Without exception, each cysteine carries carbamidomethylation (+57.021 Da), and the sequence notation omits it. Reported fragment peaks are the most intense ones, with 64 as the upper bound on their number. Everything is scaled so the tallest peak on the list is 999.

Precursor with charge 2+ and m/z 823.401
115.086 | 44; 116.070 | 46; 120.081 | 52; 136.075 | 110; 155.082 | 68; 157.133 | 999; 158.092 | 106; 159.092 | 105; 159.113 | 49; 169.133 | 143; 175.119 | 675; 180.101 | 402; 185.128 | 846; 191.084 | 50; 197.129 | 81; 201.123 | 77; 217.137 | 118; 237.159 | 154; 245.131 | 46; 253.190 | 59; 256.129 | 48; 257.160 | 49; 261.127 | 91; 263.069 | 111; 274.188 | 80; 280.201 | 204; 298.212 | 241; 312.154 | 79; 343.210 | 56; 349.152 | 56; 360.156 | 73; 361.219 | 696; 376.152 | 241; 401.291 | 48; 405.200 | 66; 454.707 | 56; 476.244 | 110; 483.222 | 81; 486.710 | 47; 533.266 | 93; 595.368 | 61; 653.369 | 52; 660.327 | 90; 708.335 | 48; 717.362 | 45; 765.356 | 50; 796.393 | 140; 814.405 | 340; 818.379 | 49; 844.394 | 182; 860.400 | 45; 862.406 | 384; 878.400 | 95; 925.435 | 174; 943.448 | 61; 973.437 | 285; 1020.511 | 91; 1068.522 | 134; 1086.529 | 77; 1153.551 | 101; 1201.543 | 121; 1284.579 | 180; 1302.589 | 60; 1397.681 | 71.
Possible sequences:
  AILM[+15.9949]DLE[-18.0106]PGTMDSVR (90%)
Share of listed intensity explained: 63%; Protein: Tubulin beta-1/beta-2 chain (TUBB1, P04690); Organism: Chlamydomonas reinhardtii; Precursor neutral mass: 1644.787 Da; Residues the ladder does not order: A1-I2, T10-M11
Ions assigned:
internal-PG	155.08
a2+	157.13
y1-NH3+	158.09
y1+	175.12
b2+	185.13
internal-PGT	256.13
y2-NH3+	257.16
internal-LM[+15.9949]	261.13
internal-M[+15.9949]D	263.07
y2+	274.19
b3-H2O+	280.20
b3+	298.21
y3-H2O+	343.21
y3+	361.22
internal-LM[+15.9949]D	376.15
y4+	476.24
y6+	708.34
y7+	765.36
y8-H2O+	844.39
y8+	862.41
y9+	973.44
y10-H2O+	1068.52
y10+	1086.53
y11+	1201.54
y12-CH4SO+	1284.58

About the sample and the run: This one is from Chlamydomonas reinhardtii. Sample details: strain: M32; genotype: wild type; material: isolated cilia. The digest was prepared with trypsin. Instrument used: Q Exactive HF. Fragmentation used: HCD.